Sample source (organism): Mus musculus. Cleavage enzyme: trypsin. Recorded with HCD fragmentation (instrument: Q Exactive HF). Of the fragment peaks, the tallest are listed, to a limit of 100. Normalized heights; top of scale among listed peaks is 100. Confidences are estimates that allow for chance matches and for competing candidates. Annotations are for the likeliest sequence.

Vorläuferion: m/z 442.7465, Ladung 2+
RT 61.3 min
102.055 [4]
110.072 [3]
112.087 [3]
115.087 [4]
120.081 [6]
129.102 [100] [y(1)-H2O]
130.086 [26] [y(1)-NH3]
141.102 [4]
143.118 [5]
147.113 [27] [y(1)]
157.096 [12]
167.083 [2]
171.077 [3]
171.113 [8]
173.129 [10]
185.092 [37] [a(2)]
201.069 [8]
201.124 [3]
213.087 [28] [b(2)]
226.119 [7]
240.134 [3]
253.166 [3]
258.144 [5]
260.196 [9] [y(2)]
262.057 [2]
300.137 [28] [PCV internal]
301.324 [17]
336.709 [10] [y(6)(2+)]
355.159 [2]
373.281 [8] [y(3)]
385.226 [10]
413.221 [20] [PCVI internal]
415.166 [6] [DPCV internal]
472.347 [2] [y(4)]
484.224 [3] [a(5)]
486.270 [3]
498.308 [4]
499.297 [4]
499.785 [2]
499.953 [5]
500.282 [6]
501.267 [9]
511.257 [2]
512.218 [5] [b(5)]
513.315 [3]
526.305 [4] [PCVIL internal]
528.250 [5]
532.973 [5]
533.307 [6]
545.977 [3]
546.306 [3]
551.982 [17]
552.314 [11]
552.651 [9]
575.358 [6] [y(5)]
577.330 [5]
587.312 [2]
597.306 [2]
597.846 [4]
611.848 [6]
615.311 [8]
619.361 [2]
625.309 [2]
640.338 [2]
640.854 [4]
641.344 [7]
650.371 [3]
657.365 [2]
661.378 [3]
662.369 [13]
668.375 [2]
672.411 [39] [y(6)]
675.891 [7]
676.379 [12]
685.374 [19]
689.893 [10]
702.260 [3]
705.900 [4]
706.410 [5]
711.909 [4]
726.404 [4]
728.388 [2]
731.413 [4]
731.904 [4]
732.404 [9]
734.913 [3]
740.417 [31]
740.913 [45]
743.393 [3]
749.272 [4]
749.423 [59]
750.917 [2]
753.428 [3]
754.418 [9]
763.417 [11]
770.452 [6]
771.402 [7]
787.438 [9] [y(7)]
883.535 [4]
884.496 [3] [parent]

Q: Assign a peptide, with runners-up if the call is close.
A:
* PDPCVILK (fairly high)

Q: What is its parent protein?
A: Copine-4 (Cpne4, Q8BLR2), residues 44 to 51.

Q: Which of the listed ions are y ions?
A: y1, y2, y3, y4, y5, y6 and y7.

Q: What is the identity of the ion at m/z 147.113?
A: For m/z 147.113, the assignment is y(1): the last residue (K), charge 1+.

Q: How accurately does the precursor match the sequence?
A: Computed m/z 442.7491, giving -6.0 ppm error.